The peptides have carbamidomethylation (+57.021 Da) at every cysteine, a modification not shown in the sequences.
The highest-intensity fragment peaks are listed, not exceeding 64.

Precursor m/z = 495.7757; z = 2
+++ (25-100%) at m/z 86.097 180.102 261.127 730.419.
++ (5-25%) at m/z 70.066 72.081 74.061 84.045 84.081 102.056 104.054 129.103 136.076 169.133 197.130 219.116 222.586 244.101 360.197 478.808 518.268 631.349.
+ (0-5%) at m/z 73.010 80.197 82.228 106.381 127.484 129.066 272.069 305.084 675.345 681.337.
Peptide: IM(+15.99)VLGATNR
Estimated probability: 90%
Modifications: oxidation on M2
Chemical formula: C41H75N13O13S
Monoisotopic mass: 989.5328 Da
Precursor mass error: +4.1 ppm
Protein: AAA+ ATPase domain-containing protein (SMACR_01825, A0A8S9A5U2)
Protein positions: 262-270
Taxon: Sordaria macrospora
Peaks accounted for:
518.27  y5
631.35  y6 +L
730.42  y7 +V
261.13  b2 +IM(+15.99)
360.20  b3 +V
197.13  b2-CH4SO
129.07  internal GA
72.08  imm(V)
74.06  imm(T)
86.10  imm(L/I)
104.05  imm(M)

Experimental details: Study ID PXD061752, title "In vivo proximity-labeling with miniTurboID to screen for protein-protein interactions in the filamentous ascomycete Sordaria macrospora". The sample material stems from Sordaria macrospora. Recorded for this sample: material: mycelium, biotin affinity-enriched proteins; medium: Biomalt maize medium. Proteins were subjected to digestion with trypsin. Note that the instrument was Q Exactive HF. Fragment peaks have been charge-reduced to 1+ wherever their charge could be determined.